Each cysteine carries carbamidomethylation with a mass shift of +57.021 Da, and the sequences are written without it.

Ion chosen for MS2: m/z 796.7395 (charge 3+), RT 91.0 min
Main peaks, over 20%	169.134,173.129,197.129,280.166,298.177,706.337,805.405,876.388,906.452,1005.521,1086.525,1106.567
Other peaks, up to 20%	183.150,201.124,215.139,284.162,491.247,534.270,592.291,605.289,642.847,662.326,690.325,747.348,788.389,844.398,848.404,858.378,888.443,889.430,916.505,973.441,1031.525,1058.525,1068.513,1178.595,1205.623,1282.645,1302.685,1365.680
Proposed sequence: EIYFHGEPIPVTVTVTNNTEK
Reliability: confident, 99%
PTMs: none
Theoretical neutral mass: 2387.2009 Da
Precursor mass error: -1.8 ppm
Cleavages seen: 13 of 20
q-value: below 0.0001
From protein: S-arrestin (SAG, P10523)
Protein positions: 216-236
Order not shown by the fragments: E1-H5, N18-K21
Peaks accounted for: 169.134 [int PV-CO]; 173.129 [int VT-CO]; 197.129 [int PV]; 201.124 [int VT]; 215.139 [a(2)]; 280.166 [int PVT-H2O]; 298.177 [int PVT]; 491.247 [y(4)]; 592.291 [b(10)^2+]; 605.289 [y(5)]; 642.847 [y(12)-H2O^2+]; 662.326 [a(5)]; 690.325 [b(5)]; 706.337 [y(6)]; 747.348 [b(6)]; 805.405 [y(7)]; 858.378 [b(7)-H2O]; 876.388 [b(7)]; 888.443 [y(8)-H2O]; 889.430 [y(8)-NH3]; 906.452 [y(8)]; 973.441 [b(8)]; 1005.521 [y(9)]; 1058.525 [a(9)]; 1068.513 [b(9)-H2O]; 1086.525 [b(9)]; 1106.567 [y(10)]; 1282.645 [b(11)]; 1302.685 [y(12)]; 1365.680 [b(12)-H2O]

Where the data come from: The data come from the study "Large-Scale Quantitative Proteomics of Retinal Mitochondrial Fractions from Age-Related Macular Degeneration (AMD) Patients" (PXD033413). Derived from Homo sapiens. The enzyme used for digestion was trypsin. Instrument used: Orbitrap Fusion Lumos.